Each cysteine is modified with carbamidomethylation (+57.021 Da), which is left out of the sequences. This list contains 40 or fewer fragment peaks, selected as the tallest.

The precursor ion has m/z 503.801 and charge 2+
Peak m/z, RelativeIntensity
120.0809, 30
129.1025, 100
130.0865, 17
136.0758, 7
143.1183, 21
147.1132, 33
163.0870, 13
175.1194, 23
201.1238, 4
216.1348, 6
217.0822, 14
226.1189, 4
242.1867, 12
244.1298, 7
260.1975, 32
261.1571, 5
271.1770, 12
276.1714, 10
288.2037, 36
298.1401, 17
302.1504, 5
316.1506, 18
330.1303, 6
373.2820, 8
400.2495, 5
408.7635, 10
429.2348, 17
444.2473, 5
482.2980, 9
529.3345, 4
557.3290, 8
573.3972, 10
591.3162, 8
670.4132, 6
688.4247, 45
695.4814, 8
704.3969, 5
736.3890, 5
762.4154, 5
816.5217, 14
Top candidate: [Carbamyl]-FKDTVILK 99%
PTMs: carbamylation on the N-terminus | Elemental formula: C47H79N11O13 | Monoisotopic mass: 1005.5859 Da | Bonds covered: 6 of 7 | Measured neutral mass: 1005.587 Da
Identified fragments:
ion	m/z
imm. F	120.0809
y1-H2O	129.1025
y1-NH3	130.0865
y1	147.1132
a1	163.0870
y2-H2O	242.1867
y2	260.1975
int DTV-H2O	298.1401
b2-NH3	302.1504
int DTV	316.1506
y3	373.2820
y7-NH3++	400.2495
y7++	408.7635
int DTVI	429.2348
int KDTV	444.2473
y5	573.3972
y6-H2O	670.4132
y6	688.4247
y7	816.5217

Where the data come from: Source organism: Homo sapiens. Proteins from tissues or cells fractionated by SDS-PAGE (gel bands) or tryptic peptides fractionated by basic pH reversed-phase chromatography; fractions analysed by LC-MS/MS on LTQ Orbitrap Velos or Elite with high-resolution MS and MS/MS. Sample details: clinical group: histologically normal; time: fetal; material: heart; extract: basic reversed-phase peptide fractionation; method: basic reversed-phase fractionation, LTQ Orbitrap Elite; fraction: 05. Protease for the digest: trypsin. Fragmentation by HCD.